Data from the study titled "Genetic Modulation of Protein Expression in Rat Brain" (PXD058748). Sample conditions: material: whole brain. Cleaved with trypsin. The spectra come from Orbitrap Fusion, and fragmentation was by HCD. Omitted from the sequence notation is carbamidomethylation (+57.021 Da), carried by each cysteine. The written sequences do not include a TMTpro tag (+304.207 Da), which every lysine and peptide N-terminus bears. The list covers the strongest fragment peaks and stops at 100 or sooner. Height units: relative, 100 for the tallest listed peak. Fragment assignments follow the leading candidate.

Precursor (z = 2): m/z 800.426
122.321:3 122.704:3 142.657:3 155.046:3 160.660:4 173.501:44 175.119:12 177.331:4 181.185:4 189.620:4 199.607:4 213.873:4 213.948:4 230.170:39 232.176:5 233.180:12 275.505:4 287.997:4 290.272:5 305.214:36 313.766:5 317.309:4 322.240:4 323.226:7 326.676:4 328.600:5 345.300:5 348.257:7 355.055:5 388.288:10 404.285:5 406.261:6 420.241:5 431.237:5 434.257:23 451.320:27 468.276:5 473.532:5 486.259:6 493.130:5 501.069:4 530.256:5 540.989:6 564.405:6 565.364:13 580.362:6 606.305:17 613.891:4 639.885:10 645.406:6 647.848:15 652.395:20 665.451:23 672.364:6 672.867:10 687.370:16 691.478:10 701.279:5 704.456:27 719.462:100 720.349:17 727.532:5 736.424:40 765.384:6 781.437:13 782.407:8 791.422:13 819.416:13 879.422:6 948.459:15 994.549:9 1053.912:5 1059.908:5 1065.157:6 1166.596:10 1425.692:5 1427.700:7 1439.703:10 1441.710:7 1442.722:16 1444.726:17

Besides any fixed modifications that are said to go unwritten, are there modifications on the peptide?
The answer is no.

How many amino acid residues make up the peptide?
9 residues.

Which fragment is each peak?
{"y1": 451.320, "y2": 565.364, "y3": 652.395, "y4": 781.437, "y6": 994.549, "y8": 1166.596, "b1": 434.257, "b3": 606.305, "b4": 720.349, "b5": 819.416, "b6": 948.459, "a1": 406.261, "prec-H2O^2": 791.422, "intact tag": 305.214}

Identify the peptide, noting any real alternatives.
EGDNVESNK
Est. probability: 0.99

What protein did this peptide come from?
Ras GTPase-activating protein 2 (Rasa2, Q63713), residues 444 to 452.

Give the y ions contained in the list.
y1, y2, y3, y4, y6 and y8.

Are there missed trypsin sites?
There are none.

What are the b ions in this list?
b1, b3, b4, b5 and b6.